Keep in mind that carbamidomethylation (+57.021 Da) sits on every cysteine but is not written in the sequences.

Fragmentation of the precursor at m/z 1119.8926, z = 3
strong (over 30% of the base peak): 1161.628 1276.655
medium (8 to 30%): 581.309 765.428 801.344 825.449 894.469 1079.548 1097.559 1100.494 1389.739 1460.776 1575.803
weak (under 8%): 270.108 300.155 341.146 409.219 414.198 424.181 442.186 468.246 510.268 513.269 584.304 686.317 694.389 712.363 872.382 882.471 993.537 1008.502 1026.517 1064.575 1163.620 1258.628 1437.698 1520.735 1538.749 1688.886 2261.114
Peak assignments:
y3	409.22
y4	510.27
y5	581.31
y6	694.39
y7	765.43
y8	894.47
y9	993.54
y10	1064.58
y11	1161.63
y12	1276.66
y13	1389.74
y14	1460.78
y15	1575.80
y16	1688.89
y22	2261.11
b5	414.20
b6	513.27
b7	584.30
b8	712.36
b9	825.45
b10	882.47
b12	1026.52
b13	1097.56
b17	1437.70
b18	1538.75
b13-H2O	1079.55
b18-H2O	1520.74
int. PGD	270.11
int. LDA	300.16
int. APGD	341.15
int. PAVEA	468.25
Best match: AGVDAVAQLGGSAPGDATMLDALDPAVEALATSFR
Probability correct: 99%
Modified residues: none
Monoisotopic mass: 3356.6558 Da
Share of listed intensity explained: 87%
Protein match: PTS-dependent dihydroxyacetone kinase, ADP-binding subunit DhaL (dhaL, A0ABY3ZG24)
Precursor neutral mass: 3356.656 Da

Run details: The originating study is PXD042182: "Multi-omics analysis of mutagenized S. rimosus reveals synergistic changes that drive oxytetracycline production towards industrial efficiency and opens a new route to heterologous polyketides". Organism(s): Streptomyces rimosus subsp. rimosus. Glass-bead lysis in ammonium bicarbonate, trifluoroethanol, DTT/iodoacetamide, trypsin digestion, SepPak cleanup; nanoLC C18 67 min gradient on Q Exactive Plus, data-dependent top 10 HCD; MaxQuant label-free quantification. Experimental condition: material: cells. The proteins were cleaved with trypsin. Where isotope peaks gave a fragment's charge, it was converted to its singly charged m/z.